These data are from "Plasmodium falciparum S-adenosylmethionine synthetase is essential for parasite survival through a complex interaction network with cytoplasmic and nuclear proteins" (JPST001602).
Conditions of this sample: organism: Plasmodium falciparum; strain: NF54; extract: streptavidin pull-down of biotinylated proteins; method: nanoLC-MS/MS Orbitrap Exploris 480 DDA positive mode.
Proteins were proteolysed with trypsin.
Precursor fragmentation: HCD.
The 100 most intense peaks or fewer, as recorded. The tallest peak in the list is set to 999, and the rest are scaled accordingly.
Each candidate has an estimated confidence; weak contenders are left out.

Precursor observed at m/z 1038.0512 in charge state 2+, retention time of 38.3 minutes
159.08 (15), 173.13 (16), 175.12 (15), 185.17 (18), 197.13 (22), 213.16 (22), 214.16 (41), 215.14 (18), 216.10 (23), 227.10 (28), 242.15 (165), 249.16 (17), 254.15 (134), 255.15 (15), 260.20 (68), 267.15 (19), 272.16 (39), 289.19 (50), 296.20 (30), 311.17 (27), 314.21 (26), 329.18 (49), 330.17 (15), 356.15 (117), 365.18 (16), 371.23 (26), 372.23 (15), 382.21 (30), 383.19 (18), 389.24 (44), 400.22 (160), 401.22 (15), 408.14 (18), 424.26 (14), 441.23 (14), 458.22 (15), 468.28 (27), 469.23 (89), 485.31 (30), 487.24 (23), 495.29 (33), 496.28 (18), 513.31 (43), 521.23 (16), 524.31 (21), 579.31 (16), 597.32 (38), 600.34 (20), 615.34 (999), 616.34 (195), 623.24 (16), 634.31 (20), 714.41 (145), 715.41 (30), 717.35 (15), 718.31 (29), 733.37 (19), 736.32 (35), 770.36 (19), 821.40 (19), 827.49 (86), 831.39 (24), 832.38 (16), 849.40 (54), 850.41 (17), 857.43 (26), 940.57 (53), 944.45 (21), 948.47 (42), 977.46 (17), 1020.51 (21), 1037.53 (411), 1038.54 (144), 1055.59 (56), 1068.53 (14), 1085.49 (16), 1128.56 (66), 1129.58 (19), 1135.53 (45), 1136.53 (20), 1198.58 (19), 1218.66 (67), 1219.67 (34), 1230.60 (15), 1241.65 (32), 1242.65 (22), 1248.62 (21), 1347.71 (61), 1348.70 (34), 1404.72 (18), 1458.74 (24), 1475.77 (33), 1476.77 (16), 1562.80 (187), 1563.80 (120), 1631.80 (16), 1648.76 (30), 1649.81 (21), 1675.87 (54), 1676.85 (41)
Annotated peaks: 260.20 [y2], 389.24 [y3], 615.34 [y5], 714.41 [y6], 827.49 [y7], 940.57 [y8], 1055.59 [y9], 1218.66 [y10], 1347.71 [y11], 1475.77 [y12], 1562.80 [y13], 1675.87 [y14], 159.08 [b2], 272.16 [b3], 400.22 [b4], 513.31 [b5], 600.34 [b6], 857.43 [b8], 1020.51 [b9], 1135.53 [b10], 1248.62 [b11], 371.23 [y3-H2O], 597.32 [y5-H2O], 1458.74 [y12-NH3], 254.15 [b3-H2O], 382.21 [b4-H2O], 383.19 [b4-NH3], 495.29 [b5-H2O], 496.28 [b5-NH3], 1230.60 [b11-H2O], 372.23 [a4], 485.31 [a5], 185.17 [int(LV-CO)], 197.13 [int(VP)], 213.16 [int(LV)], 214.16 [int(IQ-CO)], 216.10 [int(SQ)], 227.10 [int(PE)], 242.15 [int(IQ)], 311.17 [int(SIQ-H2O)], 329.18 [int(SIQ)], 356.15 [int(PEE)], 408.14 [int(EYD)], 469.23 [int(PEEL)], 521.23 [int(EYDI)], 255.15 [b3-H2O+i], 401.22 [b4+i], 616.34 [y5+i], 715.41 [y6+i], 1136.53 [b10+i], 1219.67 [y10+i], 1476.77 [y12+i], 1563.80 [y13+i]
Interpretation: ASIQISQEYDILVPEELK
Certainty: 99%
Theoretical neutral mass: 2074.0834 Da
Mass error: +2.1 ppm
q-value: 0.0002